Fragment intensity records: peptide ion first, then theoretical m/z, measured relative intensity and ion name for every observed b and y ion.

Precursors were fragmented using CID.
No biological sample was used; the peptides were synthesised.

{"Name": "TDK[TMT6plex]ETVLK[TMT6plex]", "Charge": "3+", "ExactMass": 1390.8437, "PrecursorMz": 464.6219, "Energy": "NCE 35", "mz_values": [188.642,217.082,245.184,287.674,294.718,345.242,352.195,376.276,402.719,409.763,452.253,489.360,508.795,574.340,588.428,689.476,703.382,804.430], "intensity_values": [4,2,2,3,4,4,11,100,17,3,85,77,83,7,23,4,7,4], "annotation": ["y(1)^2","b(2)","y(2)^2","b(3)^2","y(3)^2","y(4)^2","b(4)^2","y(1)","b(5)^2","y(5)^2","b(6)^2","y(2)","b(7)^2","b(3)","y(3)","y(4)","b(4)","b(5)"]}

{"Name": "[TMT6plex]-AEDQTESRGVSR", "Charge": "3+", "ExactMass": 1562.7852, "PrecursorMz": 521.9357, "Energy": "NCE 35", "mz_values": [175.119,262.151,287.675,301.207,331.191,361.219,395.712,418.241,430.250,446.236,510.265,545.277,567.779,573.783,574.342,602.294,632.300,651.828,661.374,673.335,695.344,774.383,903.426], "intensity_values": [8,3,1,6,46,3,10,20,15,4,100,85,13,9,1,7,5,7,4,16,22,7,18], "annotation": ["y(1)","y(2)","y(5)^2","b(1)","y(6)^2","y(3)","y(7)^2","y(4)","b(2)","y(8)^2","y(9)^2","b(3)","y(10)^2","b(8)^2","y(5)","b(9)^2","y(11)^2","b(10)^2","y(6)","b(4)","b(11)^2","b(5)","b(6)"]}

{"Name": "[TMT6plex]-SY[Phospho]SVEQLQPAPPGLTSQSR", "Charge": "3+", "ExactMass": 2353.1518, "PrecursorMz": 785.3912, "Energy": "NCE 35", "mz_values": [262.151,423.227,471.754,477.242,507.272,555.799,578.289,619.828,647.264,676.370,691.373,740.399,746.332,748.395,804.921,845.448,854.455,875.375,897.971,942.500,1003.434,1013.537,1019.486,1110.590,1116.518,1238.649,1244.576,1412.666], "intensity_values": [2,4,100,6,4,50,9,20,6,7,5,13,25,6,2,7,2,22,2,58,31,5,1,86,21,6,41,17], "annotation": ["y(2)","y(8)^2","y(9)^2","y(4)","y(10)^2","y(11)^2","y(5)","y(12)^2","b(3)","y(13)^2","y(6)","y(14)^2","b(4)","y(7)","y(15)^2","y(8)","y(16)^2","b(5)","y(17)^2","y(9)","b(6)","y(10)","y(18)^2","y(11)","b(7)","y(12)","b(8)","b(10)"]}

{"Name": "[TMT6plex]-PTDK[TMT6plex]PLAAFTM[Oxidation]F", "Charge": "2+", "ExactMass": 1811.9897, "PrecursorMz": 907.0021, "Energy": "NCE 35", "mz_values": [313.122,414.169,428.271,543.298,555.850,561.238,591.368,626.887,632.275,635.857,700.421,703.312,750.945,816.396,824.463,900.555,913.449,997.608,1110.692,1181.729,1252.767,1270.707,1385.734,1399.835,1500.883], "intensity_values": [5,4,5,96,15,2,36,54,3,2,71,6,100,4,51,2,1,1,14,16,18,53,2,13,4], "annotation": ["y(2)","y(3)","b(2)","b(3)","b(6)^2","y(4)","b(7)^2","b(8)^2","y(5)","y(9)^2","b(9)^2","y(6)","b(10)^2","y(7)","b(11)^2","b(4)","y(8)","b(5)","b(6)","b(7)","b(8)","y(9)","y(10)","b(9)","b(10)"]}

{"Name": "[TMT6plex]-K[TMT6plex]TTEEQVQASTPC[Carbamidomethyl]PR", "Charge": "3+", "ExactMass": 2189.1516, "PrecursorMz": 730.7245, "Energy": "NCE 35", "mz_values": [272.172,294.218,344.742,395.265,432.202,458.719,459.787,524.308,529.255,587.428,588.337,630.303,637.871,688.476,701.901,717.335,737.419,780.935,788.372,789.523,831.459,916.431,918.566,960.001,1008.527,1015.499,1047.609,1143.557,1175.667,1272.600,1274.736,1402.794], "intensity_values": [2,1,1,3,2,1,15,20,20,6,100,10,42,5,38,20,19,10,34,14,5,36,7,3,6,13,5,5,5,3,5,1], "annotation": ["y(2)","b(1)^2","b(2)^2","b(3)^2","y(3)","y(8)^2","b(4)^2","b(5)^2","y(4)","b(1)","b(6)^2","y(5)","b(7)^2","b(2)","b(8)^2","y(6)","b(9)^2","b(10)^2","y(7)","b(3)","b(11)^2","y(8)","b(4)","b(13)^2","b(14)^2","y(9)","b(5)","y(10)","b(6)","y(11)","b(7)","b(8)"]}

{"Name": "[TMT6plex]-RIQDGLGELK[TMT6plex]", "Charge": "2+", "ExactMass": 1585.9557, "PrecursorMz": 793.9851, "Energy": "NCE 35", "mz_values": [376.276,386.271,489.360,499.355,549.809,606.351,618.402,627.414,675.424,742.441,845.529,912.546,960.556,969.568,1088.615,1098.610,1201.699,1211.695], "intensity_values": [11,3,12,1,2,1,2,3,6,100,92,2,4,1,2,10,4,5], "annotation": ["y(1)","b(1)","y(2)","b(2)","b(8)^2","b(9)^2","y(3)","b(3)","y(4)","b(4)","y(6)","b(6)","y(7)","b(7)","y(8)","b(8)","y(9)","b(9)"]}

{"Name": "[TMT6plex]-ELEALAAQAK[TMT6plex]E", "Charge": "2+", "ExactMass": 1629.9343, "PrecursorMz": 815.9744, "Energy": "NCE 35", "mz_values": [359.213,472.297,505.318,576.355,580.330,601.339,672.377,704.414,742.448,775.451,785.461,846.488,856.498,927.535,959.572,1030.609,1055.593,1126.631,1159.652,1272.736], "intensity_values": [4,4,19,28,3,10,58,27,100,60,13,9,51,36,46,8,25,15,4,3], "annotation": ["b(1)","b(2)","y(2)","y(3)","y(9)^2","b(3)","b(4)","y(4)","b(10)^2","y(5)","b(5)","y(6)","b(6)","b(7)","y(7)","y(8)","b(8)","b(9)","y(9)","y(10)"]}

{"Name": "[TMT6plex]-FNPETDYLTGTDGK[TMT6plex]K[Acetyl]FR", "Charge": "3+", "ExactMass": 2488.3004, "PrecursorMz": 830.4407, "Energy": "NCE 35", "mz_values": [322.187,377.239,425.279,453.790,491.282,492.293,511.303,561.827,588.334,590.338,640.862,697.404,717.377,778.935,818.425,836.449,849.551,886.973,906.572,933.452,951.494,1000.020,1021.599,1057.042,1084.567,1096.515,1122.647,1158.102,1179.668,1209.599,1280.716,1310.647,1393.800,1468.716,1556.863,1583.743], "intensity_values": [1,13,1,72,20,10,4,2,3,4,7,6,14,100,8,1,3,17,18,56,4,48,5,24,7,12,3,23,9,7,9,2,2,1,1,17], "annotation": ["y(2)","b(1)","y(4)^2","y(5)^2","b(2)","y(3)","y(6)^2","y(7)^2","b(3)","y(8)^2","y(9)^2","y(10)^2","b(4)","y(11)^2","b(5)","y(12)^2","y(4)","y(13)^2","y(5)","b(6)","y(14)^2","y(15)^2","y(6)","y(16)^2","b(15)^2","b(7)","y(7)","b(16)^2","y(8)","b(8)","y(9)","b(9)","y(10)","b(11)","y(11)","b(12)"]}

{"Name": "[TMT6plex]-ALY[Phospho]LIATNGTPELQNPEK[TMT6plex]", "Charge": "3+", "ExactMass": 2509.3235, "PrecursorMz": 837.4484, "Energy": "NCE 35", "mz_values": [301.207,358.711,376.276,414.291,422.740,479.282,505.318,543.803,592.330,602.371,642.854,657.321,671.364,716.414,728.386,770.405,778.910,814.428,844.473,883.489,927.512,954.526,957.557,1049.027,1055.574,1086.599,1105.569,1169.617,1183.652,1226.638,1284.700,1327.686,1455.764], "intensity_values": [3,4,40,12,2,5,9,3,100,71,13,7,8,47,18,24,14,24,12,24,3,45,11,5,19,5,2,13,31,2,2,9,1], "annotation": ["b(1)","y(4)^2","y(1)","b(2)","y(5)^2","y(6)^2","y(2)","y(7)^2","y(8)^2","y(3)","y(9)^2","b(3)","y(10)^2","y(4)","y(11)^2","b(4)","y(12)^2","y(13)^2","y(5)","b(5)","y(15)^2","b(6)","y(6)","y(16)^2","b(7)","y(7)","y(17)^2","b(8)","y(8)","b(9)","y(9)","b(10)","y(11)"]}

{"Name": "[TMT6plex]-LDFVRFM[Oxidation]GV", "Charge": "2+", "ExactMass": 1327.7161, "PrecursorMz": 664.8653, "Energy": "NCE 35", "mz_values": [322.143,343.254,430.763,458.281,469.212,504.297,577.815,605.350,606.326,625.313,704.418,724.381,860.519,871.449,986.476,1007.588,1154.623], "intensity_values": [3,21,21,100,3,4,14,41,21,5,15,5,5,85,22,1,1], "annotation": ["y(3)","b(1)","b(5)^2","b(2)","y(4)","b(6)^2","b(7)^2","b(3)","b(8)^2","y(5)","b(4)","y(6)","b(5)","y(7)","y(8)","b(6)","b(7)"]}

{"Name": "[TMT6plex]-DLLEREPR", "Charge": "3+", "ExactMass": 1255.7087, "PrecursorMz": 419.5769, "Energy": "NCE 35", "mz_values": [175.119,272.172,279.161,345.197,400.225,401.214,428.758,456.767,458.281,493.279,541.806,571.365,700.408], "intensity_values": [5,82,7,16,2,2,13,27,11,100,3,4,5], "annotation": ["y(1)","y(2)","y(4)^2","b(1)","y(6)^2","y(3)","b(5)^2","y(7)^2","b(2)","b(6)^2","b(7)^2","b(3)","b(4)"]}

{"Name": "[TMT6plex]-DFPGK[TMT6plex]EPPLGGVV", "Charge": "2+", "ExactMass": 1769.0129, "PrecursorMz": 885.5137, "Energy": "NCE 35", "mz_values": [345.197,492.266,541.334,566.824,589.318,615.350,638.387,639.885,646.340,663.877,713.419,720.419,748.929,777.440,826.974,1003.598,1124.688,1132.640,1181.709,1229.693,1278.762,1425.830], "intensity_values": [18,13,4,32,1,17,62,16,2,8,3,37,21,79,100,13,2,71,5,2,24,16], "annotation": ["b(1)","b(2)","y(6)","b(6)^2","b(3)","b(7)^2","y(7)","y(11)^2","b(4)","b(8)^2","y(12)^2","b(9)^2","b(10)^2","b(11)^2","b(12)^2","b(5)","y(9)","b(6)","y(10)","b(7)","y(11)","y(12)"]}